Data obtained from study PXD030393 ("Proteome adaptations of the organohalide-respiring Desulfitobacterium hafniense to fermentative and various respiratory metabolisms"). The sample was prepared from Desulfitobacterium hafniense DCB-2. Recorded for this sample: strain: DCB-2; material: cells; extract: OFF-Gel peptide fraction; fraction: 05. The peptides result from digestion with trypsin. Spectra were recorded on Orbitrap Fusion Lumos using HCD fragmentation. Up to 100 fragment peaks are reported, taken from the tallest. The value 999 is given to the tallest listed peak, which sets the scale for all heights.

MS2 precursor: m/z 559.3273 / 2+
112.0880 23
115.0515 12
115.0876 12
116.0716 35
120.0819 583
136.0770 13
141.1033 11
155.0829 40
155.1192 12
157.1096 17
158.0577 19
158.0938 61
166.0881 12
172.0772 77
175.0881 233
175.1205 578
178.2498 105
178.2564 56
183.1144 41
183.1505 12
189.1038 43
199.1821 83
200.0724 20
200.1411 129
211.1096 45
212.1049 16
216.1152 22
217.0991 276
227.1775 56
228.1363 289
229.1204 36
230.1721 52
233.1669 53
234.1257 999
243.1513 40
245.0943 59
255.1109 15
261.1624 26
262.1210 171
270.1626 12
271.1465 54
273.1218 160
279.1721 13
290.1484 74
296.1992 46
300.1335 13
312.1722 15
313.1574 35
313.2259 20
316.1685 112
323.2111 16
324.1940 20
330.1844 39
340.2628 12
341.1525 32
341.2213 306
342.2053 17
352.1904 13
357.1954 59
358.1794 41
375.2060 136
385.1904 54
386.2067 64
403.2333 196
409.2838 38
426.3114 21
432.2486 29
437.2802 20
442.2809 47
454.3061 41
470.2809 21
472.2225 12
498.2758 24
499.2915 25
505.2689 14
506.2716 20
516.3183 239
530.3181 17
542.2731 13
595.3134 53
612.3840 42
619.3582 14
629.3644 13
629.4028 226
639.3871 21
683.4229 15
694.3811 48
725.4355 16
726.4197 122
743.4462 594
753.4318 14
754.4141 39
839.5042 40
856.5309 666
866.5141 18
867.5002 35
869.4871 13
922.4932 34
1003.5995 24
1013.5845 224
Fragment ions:
175.1205  y1
290.1484  y2
403.2333  y3
516.3183  y4
629.4028  y5
743.4462  y6
856.5309  y7
1003.5995  y8
262.1210  b2
375.2060  b3
157.1096  y1-18
158.0938  y1-17
273.1218  y2-17
386.2067  y3-17
499.2915  y4-17
725.4355  y6-18
726.4197  y6-17
839.5042  y7-17
245.0943  b2-17
357.1954  b3-18
358.1794  b3-17
472.2225  b4-17
234.1257  a2
199.1821  internal LL-28
200.1411  internal LN-28
227.1775  internal LL
228.1363  internal LN
229.1204  internal ID
233.1669  internal FL-28
261.1624  internal FL
340.2628  internal LLI
341.2213  internal LNL
342.2053  internal LID
454.3061  internal LNLL
112.0880  imm. R-17
120.0819  imm. F
Likeliest peptide: NFLNLLIDR
Estimated probability: 99%
PTMs: none
Chemical formula: C51H84N14O14
Theoretical neutral mass: 1116.6291 Da
Mass error: +9.7 ppm
Intensity explained: 71%
Bond coverage: 8 of 8
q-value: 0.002
Protein: ATP synthase subunit delta (atpH, B8FZ37)
Protein's organism: Desulfitobacterium hafniense
Measured neutral mass: 1116.640 Da